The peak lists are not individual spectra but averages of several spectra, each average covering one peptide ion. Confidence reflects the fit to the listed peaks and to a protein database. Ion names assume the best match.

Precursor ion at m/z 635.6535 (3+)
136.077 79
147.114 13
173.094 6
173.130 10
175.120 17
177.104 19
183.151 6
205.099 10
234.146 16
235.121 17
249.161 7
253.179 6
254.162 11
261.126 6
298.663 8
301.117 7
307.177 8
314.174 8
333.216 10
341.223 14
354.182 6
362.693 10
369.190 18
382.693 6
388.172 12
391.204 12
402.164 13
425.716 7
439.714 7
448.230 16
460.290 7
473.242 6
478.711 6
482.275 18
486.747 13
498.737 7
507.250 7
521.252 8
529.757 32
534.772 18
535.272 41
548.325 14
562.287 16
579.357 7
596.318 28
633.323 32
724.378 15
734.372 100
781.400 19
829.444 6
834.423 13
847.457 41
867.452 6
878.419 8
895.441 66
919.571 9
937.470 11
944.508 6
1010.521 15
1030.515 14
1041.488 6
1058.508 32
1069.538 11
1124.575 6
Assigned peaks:
147.11 → y1 +K
234.15 → y2 +S
333.22 → y3 +V
562.29 → y5 +ND
633.32 → y6 +A
734.37 → y7 +T
847.46 → y8 +L
1010.52 → y9 +Y
1124.58 → y10 +N
254.16 → b2 +RP
369.19 → b3 +D
482.28 → b4 +I
596.32 → b5 +N
298.66 → b5^2+
724.38 → b6 +Q
362.69 → b6^2+
781.40 → b7 +G
391.20 → b7^2+
895.44 → b8 +N
1058.51 → b9 +Y
529.76 → b9^2+
829.44 → y8-H2O
354.18 → b6-NH3^2+
382.69 → b7-NH3^2+
878.42 → b8-NH3
439.71 → b8-NH3^2+
1041.49 → b9-NH3
867.45 → a8
1030.52 → a9
173.09 → int(TA)
301.12 → int(AND)
402.16 → int(TAND)
136.08 → imm. Y
Possible sequences:
#1 RPDINQGNYLTANDVSK - 0.99
Mods: none
Chemical formula: C80H129N25O29
Calculated mass: 1903.9388 Da
Matched intensity: 66%
From protein: Outer membrane protein assembly factor BamE (bamE, P0A937)
Residues: 29-45
Species: Escherichia coli
Residues the ladder does not order: R1-P2, N13-D14

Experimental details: The biological source of the sample is Escherichia coli. Fragmentation used: HCD.